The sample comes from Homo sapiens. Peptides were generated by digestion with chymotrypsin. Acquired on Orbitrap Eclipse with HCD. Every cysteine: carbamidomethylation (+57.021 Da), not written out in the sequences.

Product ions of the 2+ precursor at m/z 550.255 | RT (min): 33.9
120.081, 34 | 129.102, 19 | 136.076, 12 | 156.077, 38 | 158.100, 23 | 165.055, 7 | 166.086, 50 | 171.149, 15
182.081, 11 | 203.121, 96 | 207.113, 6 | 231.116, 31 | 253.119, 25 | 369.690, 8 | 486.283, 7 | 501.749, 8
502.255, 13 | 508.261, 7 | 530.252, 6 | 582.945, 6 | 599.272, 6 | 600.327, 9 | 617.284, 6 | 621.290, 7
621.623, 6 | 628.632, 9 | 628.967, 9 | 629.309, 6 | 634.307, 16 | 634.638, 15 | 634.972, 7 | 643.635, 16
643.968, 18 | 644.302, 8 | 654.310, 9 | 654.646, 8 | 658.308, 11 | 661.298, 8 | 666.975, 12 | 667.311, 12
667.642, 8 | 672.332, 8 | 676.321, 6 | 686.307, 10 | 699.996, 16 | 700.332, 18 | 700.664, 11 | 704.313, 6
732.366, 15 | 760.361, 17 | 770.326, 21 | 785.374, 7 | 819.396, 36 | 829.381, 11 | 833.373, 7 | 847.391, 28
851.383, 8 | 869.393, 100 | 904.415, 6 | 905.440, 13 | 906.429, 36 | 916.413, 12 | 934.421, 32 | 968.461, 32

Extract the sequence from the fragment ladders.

The 2+ precursor ion, m/z 550.255, has neutral mass 1098.495 Da.

The y series goes from the C-terminus, and its starting value is water plus a proton (19.018):
y1 166.086: +147.068 = F
y2 253.119: +87.033 = S
y? 770.326: +517.207 = residues left unassigned
y? 869.393: +99.067 = V
y? 968.461: +99.068 = V
Gap between the last y ion and the whole peptide (MH+): 131.04 = M

For the b series, read from the N-terminus and start from a proton (1.007):
b2 231.116: +230.109 = perhaps E + T, or M + V (order unknown)
b4 486.283: +255.167 = perhaps R + V (order unknown)
b5 600.327: +114.044 = N
b6 760.361: +160.034 = C(+57.02)
b7 847.391: +87.030 = S
b8 934.421: +87.030 = S
Gap between the last b ion and the whole peptide (MH+, less water): 147.07 = F

Across the two ladders, b 486.283 to the complement of y 770.326: 156.10 = R

Spectrum assigned to MVVRNCSSF (calc. 1098.495 Da).

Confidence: very high, 99%
Ions assigned: Imm-F 120.081; y1 166.086; a2 203.121; b2 231.116; y2 253.119; b4 486.283; internal VRNC 530.252; b5 600.327; a6 732.366; b6 760.361; y6 770.326; a7 819.396; b7-H2O 829.381; b7 847.391; y7-H2O 851.383; y7 869.393; a8 906.429; b8-H2O 916.413; b8 934.421; y8 968.461